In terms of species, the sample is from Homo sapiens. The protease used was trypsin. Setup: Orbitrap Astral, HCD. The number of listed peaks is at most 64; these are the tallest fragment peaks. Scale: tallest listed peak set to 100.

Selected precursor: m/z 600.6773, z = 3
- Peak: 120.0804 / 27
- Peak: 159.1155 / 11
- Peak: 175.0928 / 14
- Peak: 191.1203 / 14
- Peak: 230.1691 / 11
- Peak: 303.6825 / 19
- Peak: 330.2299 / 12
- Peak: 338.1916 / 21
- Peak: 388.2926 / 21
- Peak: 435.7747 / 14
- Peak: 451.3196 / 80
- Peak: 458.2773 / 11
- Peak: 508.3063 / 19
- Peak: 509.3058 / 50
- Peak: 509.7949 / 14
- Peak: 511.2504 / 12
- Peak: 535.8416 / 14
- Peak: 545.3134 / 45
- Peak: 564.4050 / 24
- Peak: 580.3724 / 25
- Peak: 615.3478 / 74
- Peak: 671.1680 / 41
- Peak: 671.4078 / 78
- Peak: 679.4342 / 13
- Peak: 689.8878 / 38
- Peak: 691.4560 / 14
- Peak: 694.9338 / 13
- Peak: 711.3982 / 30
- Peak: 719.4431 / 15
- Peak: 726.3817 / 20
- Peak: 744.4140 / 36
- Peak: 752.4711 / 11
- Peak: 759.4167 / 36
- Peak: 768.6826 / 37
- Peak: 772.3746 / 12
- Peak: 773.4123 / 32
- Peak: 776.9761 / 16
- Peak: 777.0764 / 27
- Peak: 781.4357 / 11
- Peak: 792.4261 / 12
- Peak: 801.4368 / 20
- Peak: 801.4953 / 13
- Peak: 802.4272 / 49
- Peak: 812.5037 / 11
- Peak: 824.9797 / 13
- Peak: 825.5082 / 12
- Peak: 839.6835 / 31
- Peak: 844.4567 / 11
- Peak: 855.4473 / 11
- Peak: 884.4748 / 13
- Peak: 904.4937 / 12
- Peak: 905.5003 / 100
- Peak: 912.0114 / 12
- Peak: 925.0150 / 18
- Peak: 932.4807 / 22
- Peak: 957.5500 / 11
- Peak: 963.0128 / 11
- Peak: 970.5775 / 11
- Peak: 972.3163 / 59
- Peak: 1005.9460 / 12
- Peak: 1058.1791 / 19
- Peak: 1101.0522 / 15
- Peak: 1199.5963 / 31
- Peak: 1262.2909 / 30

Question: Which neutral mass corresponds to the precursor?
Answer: 1799.010 Da. Working: subtract the proton mass 1.00728 from the m/z, then multiply by 3.

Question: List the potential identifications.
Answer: (tmtpro)-FGPIADIAMEK(tmtpro)
Assignment confidence: very high, 99%

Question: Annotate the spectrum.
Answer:
ion	m/z
F immonium	120.08
y1	451.32
b2	509.31
y2	580.37
y3	711.40
b4	719.44
b6	905.50

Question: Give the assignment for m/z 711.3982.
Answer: At m/z 711.3982: y3, corresponding to the last 3 residues (MEK), charge 1+.

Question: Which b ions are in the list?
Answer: b2, b4 and b6.

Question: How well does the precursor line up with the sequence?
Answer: Calculated m/z: 600.6789; error: -2.6 ppm.